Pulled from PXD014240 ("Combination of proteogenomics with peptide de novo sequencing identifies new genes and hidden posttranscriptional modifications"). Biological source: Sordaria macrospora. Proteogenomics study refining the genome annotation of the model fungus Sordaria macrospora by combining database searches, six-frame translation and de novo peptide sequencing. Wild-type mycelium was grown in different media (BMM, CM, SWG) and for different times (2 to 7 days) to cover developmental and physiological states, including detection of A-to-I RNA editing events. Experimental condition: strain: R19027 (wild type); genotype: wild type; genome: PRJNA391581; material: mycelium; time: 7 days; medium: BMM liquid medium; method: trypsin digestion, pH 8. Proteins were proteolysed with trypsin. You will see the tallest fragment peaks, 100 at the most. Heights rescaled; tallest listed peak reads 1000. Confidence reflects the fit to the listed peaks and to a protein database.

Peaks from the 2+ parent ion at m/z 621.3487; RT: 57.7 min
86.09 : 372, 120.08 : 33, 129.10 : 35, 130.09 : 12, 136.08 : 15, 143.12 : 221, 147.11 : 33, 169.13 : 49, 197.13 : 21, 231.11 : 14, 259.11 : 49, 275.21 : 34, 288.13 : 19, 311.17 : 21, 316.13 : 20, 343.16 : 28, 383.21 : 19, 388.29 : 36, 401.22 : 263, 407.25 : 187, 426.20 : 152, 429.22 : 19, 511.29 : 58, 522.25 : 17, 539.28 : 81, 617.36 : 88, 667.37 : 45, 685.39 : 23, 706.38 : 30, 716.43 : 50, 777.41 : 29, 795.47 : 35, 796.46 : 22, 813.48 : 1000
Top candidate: [Gln->pyro-Glu]-QFGIPVNDIKK
Est. probability: 99%
Mods: cyclisation to pyroglutamate on the N-terminus
Molecular formula: C58H92N14O16
Share of listed intensity explained: 75%
Backbone bonds with an ion: 8 of 10
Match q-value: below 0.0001
Source protein: Spermatogenesis-associated protein 20-like TRX domain-containing protein (SMACR_06007, A0A8S8ZDQ0)
Organism: Sordaria macrospora
Neutral mass: 1240.683 Da
Order taken from the database: Q1-F2, N7-D8
Fragment annotation:
147.11 → y1 +K
275.21 → y2 +K
388.29 → y3 +I
617.36 → y5 +ND
716.43 → y6 +V
813.48 → y7 +P
407.25 → y7(2+)
259.11 → b2 +[Gln->pyro-Glu]-QF
316.13 → b3 +G
429.22 → b4 +I
129.10 → y1-H2O
130.09 → y1-NH3
795.47 → y7-H2O
796.46 → y7-NH3
231.11 → a2
288.13 → a3
401.22 → a4
169.13 → int(PV-CO)
197.13 → int(PV)
311.17 → int(PVN)
343.16 → int(NDI)
426.20 → int(PVND)
539.28 → int(PVNDI)
667.37 → int(PVNDIK)
120.08 → Imm-F